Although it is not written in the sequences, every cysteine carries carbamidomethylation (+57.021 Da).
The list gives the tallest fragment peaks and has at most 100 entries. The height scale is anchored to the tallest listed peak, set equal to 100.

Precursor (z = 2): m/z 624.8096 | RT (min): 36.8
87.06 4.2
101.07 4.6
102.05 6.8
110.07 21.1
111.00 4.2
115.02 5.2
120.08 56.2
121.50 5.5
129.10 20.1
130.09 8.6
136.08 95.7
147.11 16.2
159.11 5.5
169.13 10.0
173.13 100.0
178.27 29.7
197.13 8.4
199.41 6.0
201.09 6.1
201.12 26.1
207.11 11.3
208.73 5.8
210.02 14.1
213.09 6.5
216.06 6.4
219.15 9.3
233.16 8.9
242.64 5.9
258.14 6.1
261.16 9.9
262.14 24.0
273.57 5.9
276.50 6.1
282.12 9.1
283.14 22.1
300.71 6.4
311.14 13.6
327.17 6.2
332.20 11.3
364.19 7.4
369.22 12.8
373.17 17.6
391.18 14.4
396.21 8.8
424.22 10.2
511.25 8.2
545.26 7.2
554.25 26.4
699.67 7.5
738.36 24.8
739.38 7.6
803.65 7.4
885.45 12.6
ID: SLYFLAYEDK - very high, 99%
Modifications: none
Molecular formula: C60H85N11O18
Monoisotopic mass: 1247.6074 Da
Mass error: -2.2 ppm
Source protein: Lactoylglutathione lyase (GLO1, Q04760)
Location: 69-78
Observed mass: 1247.605 Da
Residues whose order the peaks leave open: S1-L2, Y3-F4, L5-A6
Peak annotations: 102.05 (imm E) | 120.08 (imm F) | 129.10 (y1-H2O) | 130.09 (y1-NH3) | 136.08 (imm Y) | 147.11 (y1) | 173.13 (a2) | 201.12 (b2) | 233.16 (FL-CO internal) | 261.16 (FL internal) | 262.14 (y2) | 283.14 (YF-CO internal) | 311.14 (YF internal) | 332.20 (FLA internal) | 373.17 (y3-H2O) | 391.18 (y3) | 424.22 (LYF internal) | 511.25 (b4) | 554.25 (y4) | 738.36 (y6)

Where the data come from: Species of origin: Homo sapiens. The study asks how leader and follower cell subpopulations, isolated from a collectively invading cancer cell population by image-guided selection (SaGA), communicate during cooperative invasion. Conditioned media from the two subpopulations were compared by label-free proteomics to define differences in their secreted proteins. Recorded for this sample: material: conditioned medium; strain: follower subpopulation. Proteolysis: trypsin. Which instrument and fragmentation? Thermo Orbitrap Fusion Lumos Tribrid and HCD.